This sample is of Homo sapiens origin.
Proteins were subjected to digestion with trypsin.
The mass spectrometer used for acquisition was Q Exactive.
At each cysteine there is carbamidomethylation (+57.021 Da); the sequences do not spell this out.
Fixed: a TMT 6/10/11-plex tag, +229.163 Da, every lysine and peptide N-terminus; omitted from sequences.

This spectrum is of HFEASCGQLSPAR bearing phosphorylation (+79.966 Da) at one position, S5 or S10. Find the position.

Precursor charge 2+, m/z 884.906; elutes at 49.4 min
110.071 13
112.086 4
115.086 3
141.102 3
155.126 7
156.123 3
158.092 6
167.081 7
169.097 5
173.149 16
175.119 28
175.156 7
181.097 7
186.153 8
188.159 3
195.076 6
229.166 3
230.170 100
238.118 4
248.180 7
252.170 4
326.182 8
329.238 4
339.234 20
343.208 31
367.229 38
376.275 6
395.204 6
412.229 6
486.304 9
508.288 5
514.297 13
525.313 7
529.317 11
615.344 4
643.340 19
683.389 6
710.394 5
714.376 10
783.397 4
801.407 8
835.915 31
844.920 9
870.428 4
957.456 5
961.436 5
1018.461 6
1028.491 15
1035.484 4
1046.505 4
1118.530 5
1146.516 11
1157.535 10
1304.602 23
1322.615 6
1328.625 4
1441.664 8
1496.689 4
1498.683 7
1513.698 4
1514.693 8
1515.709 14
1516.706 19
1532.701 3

Assigned site S10: HFEASCGQLS(ph)PAR. b5 at 801.407, b7 at 1018.461 and b8 at 1146.516: consistent with S10, not with S5.

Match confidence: high
Fragment matches: 110.071 Imm-H | 112.086 Imm-R-NH3 | 141.102 internal PA-CO | 158.092 y1-NH3 | 169.097 internal PA | 175.119 y1 | 230.170 tag ion | 326.182 y3-NH3 | 339.234 a1 | 343.208 y3 | 367.229 b1 | 412.229 y4-H3PO4 | 486.304 a2 | 514.297 b2 | 525.313 y5-H3PO4 | 615.344 a3 | 643.340 b3 | 710.394 y7-H3PO4 | 714.376 b4 | 783.397 b5-H2O | 801.407 b5 | 835.915 precursor-H3PO4(2+) | 870.428 y8-H3PO4 | 957.456 y9-H3PO4 | 961.436 b6 | 1018.461 b7 | 1028.491 y10-H3PO4 | 1118.530 a8 | 1146.516 b8 | 1157.535 y11-H3PO4 | 1304.602 y12-H3PO4 | 1328.625 b10-H3PO4